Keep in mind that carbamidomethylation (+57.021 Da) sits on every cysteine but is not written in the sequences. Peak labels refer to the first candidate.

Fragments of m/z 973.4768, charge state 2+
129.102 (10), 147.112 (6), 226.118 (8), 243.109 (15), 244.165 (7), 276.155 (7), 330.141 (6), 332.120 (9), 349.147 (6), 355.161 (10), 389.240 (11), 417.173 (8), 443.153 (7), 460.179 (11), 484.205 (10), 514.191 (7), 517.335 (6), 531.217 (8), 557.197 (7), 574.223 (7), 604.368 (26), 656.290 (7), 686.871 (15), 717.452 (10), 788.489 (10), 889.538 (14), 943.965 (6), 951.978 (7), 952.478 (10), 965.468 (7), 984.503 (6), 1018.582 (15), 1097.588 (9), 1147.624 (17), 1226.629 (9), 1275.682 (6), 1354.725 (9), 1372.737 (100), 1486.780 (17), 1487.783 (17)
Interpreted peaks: 147.112 -> y1, 276.155 -> y2, 389.240 -> y3, 517.335 -> y4, 604.368 -> y5, 717.452 -> y6, 788.489 -> y7, 889.538 -> y8, 1018.582 -> y9, 1147.624 -> y10, 1275.682 -> y11, 1372.737 -> y12, 686.871 -> y12^2, 1486.780 -> y13, 129.102 -> y1-H2O, 1354.725 -> y12-H2O, 226.118 -> internal PQ, 243.109 -> internal QN, 355.161 -> internal PQE, 484.205 -> internal PQEE, 656.290 -> internal PQEETA, 1487.783 -> y13 13C
Putative peptide: (ac)-SSN(deam)QNPQEETAISKLEK, probability 80%; else (ac)-SSNQN(deam)PQEETAISKLEK, probability 5%; else something else, probability 15%
The peaks do not settle the modification site.
Measured neutral mass: 1944.939 Da

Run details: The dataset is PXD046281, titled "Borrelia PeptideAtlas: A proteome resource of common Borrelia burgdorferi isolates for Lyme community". The sample originates from Borreliella burgdorferi. The sample: run type: fraction series; strain: B31-5A4; extract: total proteome, high pH reversed-phase fractionation; fraction: fraction 7.